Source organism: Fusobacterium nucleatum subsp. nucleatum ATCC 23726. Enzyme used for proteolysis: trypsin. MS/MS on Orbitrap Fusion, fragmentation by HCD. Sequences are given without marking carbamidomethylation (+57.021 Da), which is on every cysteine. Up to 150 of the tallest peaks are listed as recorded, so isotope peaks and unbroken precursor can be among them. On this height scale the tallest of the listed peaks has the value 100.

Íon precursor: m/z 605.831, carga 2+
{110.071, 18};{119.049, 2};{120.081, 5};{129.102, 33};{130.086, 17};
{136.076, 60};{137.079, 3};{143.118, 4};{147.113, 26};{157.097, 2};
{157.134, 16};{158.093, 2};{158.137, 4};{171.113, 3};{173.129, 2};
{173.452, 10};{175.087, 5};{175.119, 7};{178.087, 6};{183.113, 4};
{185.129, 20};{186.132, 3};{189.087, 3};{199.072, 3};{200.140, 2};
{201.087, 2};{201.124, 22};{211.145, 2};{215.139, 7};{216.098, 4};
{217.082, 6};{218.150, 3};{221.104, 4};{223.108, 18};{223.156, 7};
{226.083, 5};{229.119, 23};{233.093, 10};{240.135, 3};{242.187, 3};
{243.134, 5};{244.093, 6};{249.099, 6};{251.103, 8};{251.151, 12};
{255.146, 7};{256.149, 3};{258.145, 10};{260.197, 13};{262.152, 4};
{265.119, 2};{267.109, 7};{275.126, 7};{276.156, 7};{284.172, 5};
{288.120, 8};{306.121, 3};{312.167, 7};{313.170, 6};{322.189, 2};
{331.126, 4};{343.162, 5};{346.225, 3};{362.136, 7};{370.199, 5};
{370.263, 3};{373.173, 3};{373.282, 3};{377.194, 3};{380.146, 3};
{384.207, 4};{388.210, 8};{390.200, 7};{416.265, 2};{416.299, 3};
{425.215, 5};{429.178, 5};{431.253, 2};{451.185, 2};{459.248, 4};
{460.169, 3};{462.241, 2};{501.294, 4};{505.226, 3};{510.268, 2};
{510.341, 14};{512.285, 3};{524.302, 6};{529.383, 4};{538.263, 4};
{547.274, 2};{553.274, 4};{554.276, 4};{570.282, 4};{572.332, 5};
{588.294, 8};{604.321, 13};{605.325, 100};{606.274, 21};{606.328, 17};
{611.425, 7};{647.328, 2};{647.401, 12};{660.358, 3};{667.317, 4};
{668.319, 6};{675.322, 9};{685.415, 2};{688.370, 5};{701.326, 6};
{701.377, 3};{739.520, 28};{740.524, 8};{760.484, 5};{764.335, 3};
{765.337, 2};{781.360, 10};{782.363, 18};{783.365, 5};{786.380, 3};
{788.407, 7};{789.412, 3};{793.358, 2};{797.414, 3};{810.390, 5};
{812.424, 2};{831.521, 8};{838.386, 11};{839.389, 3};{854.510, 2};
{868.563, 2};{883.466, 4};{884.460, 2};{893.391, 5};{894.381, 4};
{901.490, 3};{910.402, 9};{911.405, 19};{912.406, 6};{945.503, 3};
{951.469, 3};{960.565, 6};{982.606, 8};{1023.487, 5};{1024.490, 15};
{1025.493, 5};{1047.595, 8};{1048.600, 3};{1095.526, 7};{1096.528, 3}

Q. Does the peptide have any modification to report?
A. No modifications to list.

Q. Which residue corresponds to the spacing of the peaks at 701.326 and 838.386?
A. Gap: 137.060 | Match: histidine (H) | Residue mass: 137.059

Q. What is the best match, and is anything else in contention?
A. YSEALHHILK
Confidence: secure

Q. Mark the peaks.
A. 110.071 H immonium, 129.102 y(1)-H2O, 130.086 y(1)-NH3, 136.076 Y immonium, 137.079 Y immonium isotope, 147.113 y(1), 223.108 a(2), 233.093 b(2)-H2O, 242.187 y(2)-H2O, 251.103 b(2), 260.197 y(2), 288.120 internal-SEA, 322.189 internal-ALH, 362.136 b(3)-H2O, 373.282 y(3), 380.146 b(3), 388.210 internal-LHH, 416.265 y(7)++, 451.185 b(4), 459.248 internal-ALHH, 501.294 internal-LHHI, 510.341 y(4), 524.302 y(9)++, 647.401 y(5), 701.326 b(6), 760.484 y(6), 810.390 a(7), 831.521 y(7), 838.386 b(7), 839.389 b(7) isotope, 951.469 b(8), 960.565 y(8), 1047.595 y(9), 1048.600 y(9) isotope
Likely co-fragmented peptide: LALENNQYSR (2+), giving 175.119 y(1), 185.129 b(2), 262.152 y(2), 425.215 y(3), 553.274 y(4), 667.317 y(5), 781.360 y(6), 910.402 y(7), 1023.487 y(8)